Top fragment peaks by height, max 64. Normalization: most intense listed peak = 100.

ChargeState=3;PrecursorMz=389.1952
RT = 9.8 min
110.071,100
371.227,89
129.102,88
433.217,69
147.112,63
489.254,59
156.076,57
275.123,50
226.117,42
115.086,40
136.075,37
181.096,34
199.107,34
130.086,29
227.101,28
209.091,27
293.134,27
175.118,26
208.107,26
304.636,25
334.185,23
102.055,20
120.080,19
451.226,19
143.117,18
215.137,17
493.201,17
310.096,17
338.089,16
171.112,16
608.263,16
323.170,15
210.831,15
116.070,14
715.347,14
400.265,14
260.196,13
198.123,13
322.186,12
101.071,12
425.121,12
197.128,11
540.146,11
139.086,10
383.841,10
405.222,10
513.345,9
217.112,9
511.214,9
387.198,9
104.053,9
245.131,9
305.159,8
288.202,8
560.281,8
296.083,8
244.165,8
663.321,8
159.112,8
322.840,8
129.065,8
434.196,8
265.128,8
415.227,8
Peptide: QPPQPEPVHH (confident, 99%)
Mods: none
Elemental formula: C52H76N16O15
Calculated mass: 1164.5676 Da
Precursor mass error: -3.3 ppm
Backbone bonds with an ion: 6 of 9
Protein: LIM and SH3 domain protein Lasp-like (LOC116300074, A0A6P8IDY0)
Position in protein: 164-173
Fragment assignments: 156.076 = y1, 293.134 = y2, 489.254 = y4, 245.131 = y4^2+, 715.347 = y6, 226.117 = b2, 323.170 = b3, 451.226 = b4, 275.123 = y2-H2O, 208.107 = b2-H2O, 209.091 = b2-NH3, 305.159 = b3-H2O, 433.217 = b4-H2O, 434.196 = b4-NH3, 101.071 = a1, 198.123 = a2, 334.185 = int. PVH, 560.281 = int. PEPVH, 102.055 = imm E, 110.071 = imm H

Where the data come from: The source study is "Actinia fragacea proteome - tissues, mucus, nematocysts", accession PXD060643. Organism of origin: Actinia fragacea. Sample details: extract: SDT buffer protein extract, trypsin digest. Protease used: trypsin. The instrument in this experiment was Q Exactive HF; ions were fragmented by HCD.